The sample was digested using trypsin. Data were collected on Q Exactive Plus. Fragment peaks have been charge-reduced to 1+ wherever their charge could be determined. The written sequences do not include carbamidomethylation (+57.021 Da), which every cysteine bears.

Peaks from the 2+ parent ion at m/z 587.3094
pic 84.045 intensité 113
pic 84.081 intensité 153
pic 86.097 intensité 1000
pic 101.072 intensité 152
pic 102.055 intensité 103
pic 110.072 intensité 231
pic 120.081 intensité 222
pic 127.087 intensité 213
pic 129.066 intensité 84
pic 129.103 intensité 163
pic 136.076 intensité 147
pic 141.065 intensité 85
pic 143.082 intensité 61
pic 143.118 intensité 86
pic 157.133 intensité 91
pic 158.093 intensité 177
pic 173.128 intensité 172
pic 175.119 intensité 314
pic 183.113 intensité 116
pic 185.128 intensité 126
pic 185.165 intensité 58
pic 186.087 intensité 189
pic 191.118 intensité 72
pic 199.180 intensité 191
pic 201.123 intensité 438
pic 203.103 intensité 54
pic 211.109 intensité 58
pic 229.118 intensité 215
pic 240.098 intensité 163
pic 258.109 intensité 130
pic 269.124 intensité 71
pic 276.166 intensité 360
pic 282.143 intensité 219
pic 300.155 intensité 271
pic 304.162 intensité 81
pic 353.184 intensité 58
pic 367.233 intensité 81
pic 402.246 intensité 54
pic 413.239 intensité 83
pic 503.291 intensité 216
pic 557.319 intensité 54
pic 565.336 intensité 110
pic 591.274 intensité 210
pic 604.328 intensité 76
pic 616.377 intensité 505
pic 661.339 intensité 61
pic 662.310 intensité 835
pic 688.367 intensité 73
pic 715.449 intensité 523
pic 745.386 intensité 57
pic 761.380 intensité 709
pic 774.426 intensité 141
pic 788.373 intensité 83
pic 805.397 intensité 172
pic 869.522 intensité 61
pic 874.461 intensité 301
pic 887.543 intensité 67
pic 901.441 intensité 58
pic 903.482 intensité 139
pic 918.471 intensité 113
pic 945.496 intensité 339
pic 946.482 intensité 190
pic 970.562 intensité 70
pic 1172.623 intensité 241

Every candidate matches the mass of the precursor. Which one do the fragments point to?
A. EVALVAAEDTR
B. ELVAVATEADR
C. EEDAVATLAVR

Candidate A: EVALVAAEDTR.

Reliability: 99%
Matched peaks: 84.045 (imm(E-H2O)), 86.097 (imm(L/I)), 102.055 (a1), 143.082 (internal AA), 157.133 (internal AL-CO), 158.093 (y1-NH3), 175.119 (y1), 185.128 (internal AL), 201.123 (a2), 211.109 (b2-H2O), 229.118 (b2), 276.166 (y2), 282.143 (b3-H2O), 300.155 (b3), 413.239 (b4), 565.336 (b6-H2O), 591.274 (y5), 662.310 (y6), 761.380 (y7), 874.461 (y8), 945.496 (y9)